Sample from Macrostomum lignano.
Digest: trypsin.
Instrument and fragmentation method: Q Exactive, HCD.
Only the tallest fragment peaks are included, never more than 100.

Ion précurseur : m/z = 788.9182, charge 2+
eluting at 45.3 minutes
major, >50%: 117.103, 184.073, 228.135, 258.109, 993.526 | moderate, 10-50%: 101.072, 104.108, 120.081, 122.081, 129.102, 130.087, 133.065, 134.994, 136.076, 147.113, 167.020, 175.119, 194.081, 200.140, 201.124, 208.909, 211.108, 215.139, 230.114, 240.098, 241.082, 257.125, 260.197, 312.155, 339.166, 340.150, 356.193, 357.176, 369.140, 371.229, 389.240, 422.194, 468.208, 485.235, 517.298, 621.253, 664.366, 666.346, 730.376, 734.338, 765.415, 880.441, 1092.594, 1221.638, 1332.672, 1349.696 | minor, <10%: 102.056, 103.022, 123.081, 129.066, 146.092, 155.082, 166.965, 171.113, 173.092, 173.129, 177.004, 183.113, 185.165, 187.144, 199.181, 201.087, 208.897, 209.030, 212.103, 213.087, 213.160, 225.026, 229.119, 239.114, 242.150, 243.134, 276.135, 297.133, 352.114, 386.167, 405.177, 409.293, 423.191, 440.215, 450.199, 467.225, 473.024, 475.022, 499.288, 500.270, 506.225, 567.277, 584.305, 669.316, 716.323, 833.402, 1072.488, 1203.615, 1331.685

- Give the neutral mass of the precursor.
  The neutral mass is 1575.822 Da, from (m/z − 1.00728) × 2.

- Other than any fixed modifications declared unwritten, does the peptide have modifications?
  No.

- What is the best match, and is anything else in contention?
  1. VQQEVLDTFQEIK	secure, 99%

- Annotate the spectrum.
  m/z 101.072: immonium Q
m/z 102.056: immonium E
m/z 120.081: immonium F
m/z 129.102: y1-H2O
m/z 130.087: y1-NH3
m/z 147.113: y1
m/z 185.165: VL-CO internal
m/z 200.140: a2
m/z 201.124: EV-CO internal
m/z 211.108: b2-NH3
m/z 213.160: VL internal
m/z 215.139: EI-CO internal
m/z 228.135: b2
m/z 229.119: EV internal
m/z 230.114: QE-CO internal
m/z 240.098: QE-H2O internal
m/z 243.134: EI internal
m/z 257.125: QQ internal
m/z 258.109: QE internal
m/z 260.197: y2
m/z 276.135: FQ internal
m/z 339.166: b3-NH3
m/z 356.193: b3
m/z 357.176: QEV internal
m/z 371.229: y3-H2O
m/z 386.167: QQE internal
m/z 389.240: y3
m/z 405.177: FQE internal
m/z 467.225: b4-H2O
m/z 468.208: b4-NH3
m/z 485.235: b4
m/z 499.288: y4-H2O
m/z 500.270: y4-NH3
m/z 506.225: TFQE internal
m/z 517.298: y4
m/z 567.277: b5-NH3
m/z 584.305: b5
m/z 664.366: y5
m/z 666.346: y11-H2O^2
m/z 730.376: y12-H2O^2
m/z 765.415: y6
m/z 880.441: y7
m/z 993.526: y8
m/z 1092.594: y9
m/z 1221.638: y10
m/z 1331.685: y11-H2O
m/z 1332.672: y11-NH3
m/z 1349.696: y11

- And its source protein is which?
  ADF-H domain-containing protein (A0A1I8J914), residues 11 to 23; the same sequence is also encoded elsewhere (other genes: 1).